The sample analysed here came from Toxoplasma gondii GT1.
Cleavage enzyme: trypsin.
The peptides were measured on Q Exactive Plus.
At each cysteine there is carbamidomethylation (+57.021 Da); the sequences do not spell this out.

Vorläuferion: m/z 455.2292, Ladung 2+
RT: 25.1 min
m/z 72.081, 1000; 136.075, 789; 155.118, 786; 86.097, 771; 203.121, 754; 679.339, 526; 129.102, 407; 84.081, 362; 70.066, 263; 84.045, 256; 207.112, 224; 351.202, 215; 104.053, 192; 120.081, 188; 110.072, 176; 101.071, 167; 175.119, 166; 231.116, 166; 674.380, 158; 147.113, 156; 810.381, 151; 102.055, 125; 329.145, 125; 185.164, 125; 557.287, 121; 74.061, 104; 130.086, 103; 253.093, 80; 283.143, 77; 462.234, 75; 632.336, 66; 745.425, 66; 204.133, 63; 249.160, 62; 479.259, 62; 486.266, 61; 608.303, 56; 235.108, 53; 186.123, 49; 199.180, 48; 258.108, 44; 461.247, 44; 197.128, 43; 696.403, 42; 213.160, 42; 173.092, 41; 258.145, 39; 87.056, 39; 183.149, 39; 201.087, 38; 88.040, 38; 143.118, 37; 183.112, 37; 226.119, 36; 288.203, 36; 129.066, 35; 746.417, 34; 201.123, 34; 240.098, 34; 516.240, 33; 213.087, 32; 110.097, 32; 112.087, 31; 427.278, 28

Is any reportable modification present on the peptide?
No modifications to list.

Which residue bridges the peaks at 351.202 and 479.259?
The distance between the peaks is 128.057, which fits the residue mass of glutamine (Q), 128.059.

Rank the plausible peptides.
VMAEQFGK
Certainty: firm

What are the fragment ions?
72.081  Imm-V
203.121  a2
679.339  y6
129.102  y1-H2O
84.081  Imm-K-NH3
84.045  Imm-E-H2O
351.202  y3
104.053  Imm-M
120.081  Imm-F
101.071  Imm-Q
231.116  b2
147.113  y1
810.381  y7
102.055  Imm-E
329.145  internal AEQ
130.086  y1-NH3
462.234  y4-NH3
204.133  y2
479.259  y4
608.303  y5
186.123  y2-H2O
461.247  y4-H2O

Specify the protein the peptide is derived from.
Putative peptidase M16, alpha subunit (TGGT1_202680, A0A125YN38), residues 454 to 461.

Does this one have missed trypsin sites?
None.

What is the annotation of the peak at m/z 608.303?
m/z 608.303, ion y5, the last 5 residues (EQFGK), charge 1+.